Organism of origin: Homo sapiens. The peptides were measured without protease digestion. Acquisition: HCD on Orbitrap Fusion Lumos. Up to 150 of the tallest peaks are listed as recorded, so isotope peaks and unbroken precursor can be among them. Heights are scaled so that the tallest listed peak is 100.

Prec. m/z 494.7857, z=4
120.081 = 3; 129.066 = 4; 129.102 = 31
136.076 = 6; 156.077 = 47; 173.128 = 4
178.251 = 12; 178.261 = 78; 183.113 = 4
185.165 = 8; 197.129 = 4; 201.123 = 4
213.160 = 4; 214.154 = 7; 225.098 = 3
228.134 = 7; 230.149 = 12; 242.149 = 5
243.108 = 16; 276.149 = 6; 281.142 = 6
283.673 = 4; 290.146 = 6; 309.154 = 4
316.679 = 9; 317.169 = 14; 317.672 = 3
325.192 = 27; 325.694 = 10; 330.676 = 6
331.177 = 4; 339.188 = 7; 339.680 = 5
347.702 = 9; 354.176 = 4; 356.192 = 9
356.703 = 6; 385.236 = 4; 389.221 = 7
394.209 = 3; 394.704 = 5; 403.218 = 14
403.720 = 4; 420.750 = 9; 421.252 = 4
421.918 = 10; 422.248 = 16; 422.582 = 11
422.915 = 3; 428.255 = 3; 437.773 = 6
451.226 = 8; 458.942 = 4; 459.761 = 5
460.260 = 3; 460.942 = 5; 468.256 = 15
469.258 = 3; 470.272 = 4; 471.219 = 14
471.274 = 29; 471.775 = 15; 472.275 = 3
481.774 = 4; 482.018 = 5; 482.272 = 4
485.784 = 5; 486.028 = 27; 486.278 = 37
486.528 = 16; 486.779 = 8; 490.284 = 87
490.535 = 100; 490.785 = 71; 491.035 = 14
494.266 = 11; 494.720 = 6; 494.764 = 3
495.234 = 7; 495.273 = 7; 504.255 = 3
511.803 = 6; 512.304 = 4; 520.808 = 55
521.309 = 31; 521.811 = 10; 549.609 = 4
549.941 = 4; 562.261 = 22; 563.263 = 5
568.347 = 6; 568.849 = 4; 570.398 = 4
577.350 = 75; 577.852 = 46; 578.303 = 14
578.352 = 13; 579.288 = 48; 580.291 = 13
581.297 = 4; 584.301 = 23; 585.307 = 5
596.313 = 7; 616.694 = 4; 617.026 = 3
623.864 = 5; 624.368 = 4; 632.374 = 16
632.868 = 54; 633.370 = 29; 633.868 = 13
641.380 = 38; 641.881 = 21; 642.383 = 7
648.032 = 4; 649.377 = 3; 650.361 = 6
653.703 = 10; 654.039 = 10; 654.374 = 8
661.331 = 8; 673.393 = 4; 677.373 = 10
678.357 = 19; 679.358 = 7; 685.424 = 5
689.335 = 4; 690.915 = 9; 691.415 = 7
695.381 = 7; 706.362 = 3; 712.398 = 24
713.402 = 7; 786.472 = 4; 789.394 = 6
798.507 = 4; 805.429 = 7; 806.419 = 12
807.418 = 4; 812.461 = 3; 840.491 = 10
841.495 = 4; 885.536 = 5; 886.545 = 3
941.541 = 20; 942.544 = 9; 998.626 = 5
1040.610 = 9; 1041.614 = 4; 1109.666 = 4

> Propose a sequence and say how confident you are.
QPKGGQVQIVTKKIDLSH (0.99)

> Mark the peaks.
  156.08 y1
  173.13 int(VT-CO)
  183.11 int(VT-H2O)
  185.17 int(IV-CO)
  201.12 int(VT)
  213.16 int(IV)
  214.15 int(QI-CO)
  225.10 y2-H2O
  228.13 int(QV)
  230.15 int(TK)
  242.15 int(QI)
  243.11 y2
  290.15 b6-NH3++
  339.19 b7-H2O++
  339.68 b7-NH3++
  356.19 y3
  356.70 y6++
  385.24 y10+++
  394.21 b4-NH3
  403.22 b8-H2O++
  403.72 b8-H2O++ iso1
  420.75 y7++
  421.25 y7++ iso1
  422.25 b12+++
  422.58 b12+++ iso1
  422.92 b12+++ iso2
  451.23 b5-NH3
  459.76 b9-H2O++
  460.26 b9-H2O++ iso1
  460.94 y12+++
  468.26 b5
  469.26 b5 iso1
  471.22 y4
  471.27 y8++
  471.78 y8++ iso1
  472.28 y8++ iso2
  490.28 precursor-H2O++++
  490.54 precursor-NH3++++
  490.79 precursor-NH3++++ iso1
  491.04 precursor-NH3++++ iso2
  511.80 y9-H2O++
  512.30 y9-H2O++ iso1
  520.81 y9++
  521.31 y9++ iso1
  521.81 y9++ iso2
  568.35 y10-H2O++
  568.85 y10-H2O++ iso1
  577.35 y10++
  577.85 y10++ iso1
  578.30 b6-H2O
  578.35 y10++ iso2
  579.29 b6-NH3
  580.29 b6-NH3 iso1
  581.30 b6-NH3 iso2
  584.30 y5
  585.31 y5 iso1
  596.31 b6
  616.69 y17+++
  617.03 y17+++ iso1
  623.86 b12-H2O++
  624.37 b12-H2O++ iso1
  632.37 y11-H2O++
  632.87 b12++
  633.37 b12++ iso1
  633.87 b12++ iso2
  641.38 y11++
  641.88 y11++ iso1
  642.38 y11++ iso2
  677.37 b7-H2O
  678.36 b7-NH3
  679.36 b7-NH3 iso1
  690.92 y12++
  691.42 y12++ iso1
  695.38 b7
  712.40 y6
  713.40 y6 iso1
  805.43 b8-H2O
  806.42 b8-NH3
  807.42 b8-NH3 iso1
  840.49 y7
  841.50 y7 iso1
  941.54 y8
  942.54 y8 iso1
  1040.61 y9
  1041.61 y9 iso1

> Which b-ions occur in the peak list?
b5, b6, b7 and b12.

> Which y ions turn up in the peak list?
y1, y2, y3, y4, y5, y6, y7, y8, y9, y10, y11, y12 and y17.

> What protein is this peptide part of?
Microtubule-associated protein 2 (MAP2, P11137), residues 1686 to 1703.